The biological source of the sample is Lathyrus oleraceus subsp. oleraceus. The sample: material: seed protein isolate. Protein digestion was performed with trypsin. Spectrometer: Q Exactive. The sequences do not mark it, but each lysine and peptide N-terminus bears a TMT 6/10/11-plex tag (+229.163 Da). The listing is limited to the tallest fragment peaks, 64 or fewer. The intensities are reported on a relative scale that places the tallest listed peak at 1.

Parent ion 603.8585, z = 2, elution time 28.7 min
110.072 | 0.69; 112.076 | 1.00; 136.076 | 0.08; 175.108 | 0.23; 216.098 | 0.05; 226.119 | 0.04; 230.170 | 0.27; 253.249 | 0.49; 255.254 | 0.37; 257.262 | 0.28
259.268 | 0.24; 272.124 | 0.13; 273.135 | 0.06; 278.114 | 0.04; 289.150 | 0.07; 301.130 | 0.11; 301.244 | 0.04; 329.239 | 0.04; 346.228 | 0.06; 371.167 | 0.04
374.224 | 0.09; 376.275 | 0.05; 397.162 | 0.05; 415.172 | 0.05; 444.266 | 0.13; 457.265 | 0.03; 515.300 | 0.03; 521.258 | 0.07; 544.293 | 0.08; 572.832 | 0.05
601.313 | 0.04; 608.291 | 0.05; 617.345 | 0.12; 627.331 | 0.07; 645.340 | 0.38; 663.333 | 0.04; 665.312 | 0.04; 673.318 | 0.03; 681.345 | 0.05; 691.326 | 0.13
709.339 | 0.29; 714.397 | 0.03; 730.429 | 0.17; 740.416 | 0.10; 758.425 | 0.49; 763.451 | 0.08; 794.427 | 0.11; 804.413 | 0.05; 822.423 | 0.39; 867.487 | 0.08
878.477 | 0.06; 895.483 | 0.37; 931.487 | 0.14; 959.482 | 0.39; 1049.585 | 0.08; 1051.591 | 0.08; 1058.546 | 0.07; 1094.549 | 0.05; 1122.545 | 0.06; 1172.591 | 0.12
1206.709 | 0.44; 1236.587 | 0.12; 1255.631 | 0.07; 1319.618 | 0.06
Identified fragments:
- 230.170: intact tag
- 301.244: a1
- 329.239: b1
- 376.275: y1
- 444.266: b2
- 515.300: b3
- 763.451: y6
- 878.477: y7
- 1206.709: prec
Ranked matches: {"VDASGTAK": "90%"}
PTMs: only the fixed ones
Chemical formula: C46[13C]8H93N11[15N]2O17
Calculated monoisotopic mass: 1205.7021 Da
Precursor mass error: +0.2 ppm
Bonds covered: 4 of 7
Protein: 4-hydroxy-tetrahydrodipicolinate reductase (KIW84_042735, A0A9D4XFA7)
Residues: 232-239
Species: Pisum sativum
Order not fixed by the main ion series: S4-A7